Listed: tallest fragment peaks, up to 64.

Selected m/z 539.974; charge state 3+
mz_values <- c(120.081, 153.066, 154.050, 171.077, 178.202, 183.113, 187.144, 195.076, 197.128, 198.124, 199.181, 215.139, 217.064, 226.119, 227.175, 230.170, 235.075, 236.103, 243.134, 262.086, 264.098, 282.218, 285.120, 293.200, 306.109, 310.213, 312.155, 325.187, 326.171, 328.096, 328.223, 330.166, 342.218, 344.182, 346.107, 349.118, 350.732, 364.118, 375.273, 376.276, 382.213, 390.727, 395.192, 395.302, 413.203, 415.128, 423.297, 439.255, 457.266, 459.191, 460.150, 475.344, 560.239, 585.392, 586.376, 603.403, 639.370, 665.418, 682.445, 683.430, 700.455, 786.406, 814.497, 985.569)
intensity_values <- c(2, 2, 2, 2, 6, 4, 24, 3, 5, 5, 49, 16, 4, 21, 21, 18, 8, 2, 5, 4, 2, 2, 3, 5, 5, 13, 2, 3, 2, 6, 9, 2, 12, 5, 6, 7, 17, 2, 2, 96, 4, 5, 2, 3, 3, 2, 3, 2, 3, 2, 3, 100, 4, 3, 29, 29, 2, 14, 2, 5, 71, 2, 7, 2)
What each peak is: 376.28 -> y1; 475.34 -> y2; 603.40 -> y3; 700.46 -> y4; 350.73 -> y4^2; 814.50 -> y5; 227.18 -> b2; 328.22 -> b3; 585.39 -> y3-H2O; 586.38 -> y3-NH3; 682.45 -> y4-H2O; 683.43 -> y4-NH3; 342.22 -> y4-NH3^2; 310.21 -> b3-H2O; 423.30 -> b4-H2O; 639.37 -> b6-H2O; 786.41 -> b7-H2O; 199.18 -> a2; 187.14 -> int LT-CO; 197.13 -> int LT-H2O; 198.12 -> int PQ-CO; 215.14 -> int LT; 217.06 -> int SM[Oxidation]-H2O; 226.12 -> int PQ; 235.08 -> int SM[Oxidation]; 243.13 -> int LE; 262.09 -> int M[Oxidation]N; 312.16 -> int LES-H2O; 325.19 -> int PQV; 326.17 -> int TLE-H2O; 330.17 -> int LES; 344.18 -> int TLE; 346.11 -> int ESM[Oxidation]-H2O; 349.12 -> int SM[Oxidation]N; 364.12 -> int ESM[Oxidation]; 457.27 -> int LTLE; 230.17 -> intact tag
Call: ILTLESM[Oxidation]NPQVK[TMT6plex]
Confidence: very strong, 99%
PTMs: oxidation on M7 and a TMT 6/10/11-plex tag on K12; Chemical formula: C68[13C]4H125N16[15N]O22S; Matched intensity: 87%; Bonds covered: 7 of 11; Protein match: Alanine aminotransferase 2 (Gpt2, Q8BGT5); Observed mass: 1616.900 Da; Order taken from the database: L4-M7

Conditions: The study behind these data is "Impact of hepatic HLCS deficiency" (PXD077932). The sample derives from Mus musculus. Recorded for this sample: run type: fraction series; material: liver; genotype: Hlcs floxed; time: 24 h fasted; tmt mix: eGFP-injected control and iCre-injected Hlcs liver knockout; fraction: 1. The protease here was trypsin. Instrument: Orbitrap Fusion Lumos (fragmentation by HCD).